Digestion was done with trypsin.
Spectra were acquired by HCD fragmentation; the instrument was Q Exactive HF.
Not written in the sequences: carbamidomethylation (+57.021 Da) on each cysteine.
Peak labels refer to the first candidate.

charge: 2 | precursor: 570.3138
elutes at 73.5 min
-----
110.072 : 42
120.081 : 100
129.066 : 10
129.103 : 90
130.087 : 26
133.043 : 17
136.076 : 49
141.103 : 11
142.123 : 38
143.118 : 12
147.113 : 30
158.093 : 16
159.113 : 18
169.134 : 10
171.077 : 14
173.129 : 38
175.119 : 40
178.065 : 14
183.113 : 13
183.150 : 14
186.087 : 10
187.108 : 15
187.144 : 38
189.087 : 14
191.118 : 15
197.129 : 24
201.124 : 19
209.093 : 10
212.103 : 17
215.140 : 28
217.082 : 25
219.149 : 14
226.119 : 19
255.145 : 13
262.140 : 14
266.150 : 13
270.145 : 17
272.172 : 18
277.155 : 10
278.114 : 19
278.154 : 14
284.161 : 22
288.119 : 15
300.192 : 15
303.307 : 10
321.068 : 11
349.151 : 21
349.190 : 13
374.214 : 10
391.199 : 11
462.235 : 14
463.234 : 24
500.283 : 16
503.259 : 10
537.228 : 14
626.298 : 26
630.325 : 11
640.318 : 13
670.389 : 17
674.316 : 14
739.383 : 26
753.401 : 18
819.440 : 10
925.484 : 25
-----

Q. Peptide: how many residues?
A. Residue count: 10.

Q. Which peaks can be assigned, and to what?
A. y1+ at 147.113 | y2+ at 278.154 | y3+ at 349.190 | y4+ at 463.234 | y5+ at 626.298 | y6+ at 739.383 | y8+ at 925.484 | b2+ at 215.140 | y1-H2O+ at 129.103 | y1-NH3+ at 130.087 | b2-H2O+ at 197.129 | b3-H2O+ at 284.161 | a2+ at 187.144 | int(SVL) at 300.192 | int(YNA) at 349.151 | int(LYN) at 391.199 | int(LYNA) at 462.235 | Imm-Y at 136.076

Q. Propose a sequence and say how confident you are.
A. ITSVLYNAMK
Reliability: 99%

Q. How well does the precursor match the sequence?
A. Against the calculated m/z of 570.3101, the error is +6.5 ppm.

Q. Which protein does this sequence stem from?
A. Clusterin-associated protein 1 (Cluap1, Q8R3P7), residues 100 to 109; number of other genes with the same peptide: 1.

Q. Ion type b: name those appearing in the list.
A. b2.